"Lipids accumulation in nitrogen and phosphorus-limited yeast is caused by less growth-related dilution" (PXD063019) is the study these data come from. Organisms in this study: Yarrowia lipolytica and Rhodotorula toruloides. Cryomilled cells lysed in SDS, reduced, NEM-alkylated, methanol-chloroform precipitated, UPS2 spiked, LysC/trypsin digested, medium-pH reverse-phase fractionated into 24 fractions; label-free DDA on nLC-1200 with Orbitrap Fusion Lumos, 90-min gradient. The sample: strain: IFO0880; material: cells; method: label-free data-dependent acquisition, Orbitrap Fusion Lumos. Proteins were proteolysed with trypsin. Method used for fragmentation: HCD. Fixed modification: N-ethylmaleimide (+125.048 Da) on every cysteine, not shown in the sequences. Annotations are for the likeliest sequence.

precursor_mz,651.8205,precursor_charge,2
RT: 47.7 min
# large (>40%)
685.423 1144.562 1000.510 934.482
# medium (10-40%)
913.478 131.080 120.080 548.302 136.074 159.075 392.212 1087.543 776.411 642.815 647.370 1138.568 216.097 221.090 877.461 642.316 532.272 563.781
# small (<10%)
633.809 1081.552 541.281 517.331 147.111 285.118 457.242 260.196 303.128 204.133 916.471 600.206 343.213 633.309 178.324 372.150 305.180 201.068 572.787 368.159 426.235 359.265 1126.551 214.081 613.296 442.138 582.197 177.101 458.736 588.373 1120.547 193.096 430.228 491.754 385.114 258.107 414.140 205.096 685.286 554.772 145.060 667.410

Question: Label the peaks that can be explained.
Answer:
m/z 147.111: y1
m/z 260.196: y2
m/z 359.265: y3
m/z 517.331: y5
m/z 588.373: y6
m/z 685.423: y7
m/z 343.213: y7++
m/z 913.478: y8
m/z 457.242: y8++
m/z 1000.510: y9
m/z 1087.543: y10
m/z 1144.562: y11
m/z 572.787: y11++
m/z 159.075: b2
m/z 216.097: b3
m/z 303.128: b4
m/z 667.410: y7-H2O
m/z 491.754: y9-H2O++
m/z 1126.551: y11-H2O
m/z 563.781: y11-H2O++
m/z 285.118: b4-H2O
m/z 372.150: b5-H2O
m/z 600.206: b6-H2O
m/z 131.080: a2
m/z 642.815: precursor-H2O++
m/z 145.060: internal-GS
m/z 426.235: internal-PAGTV

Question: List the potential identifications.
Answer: SAGSSCPAGTVLK
Match probability: 99%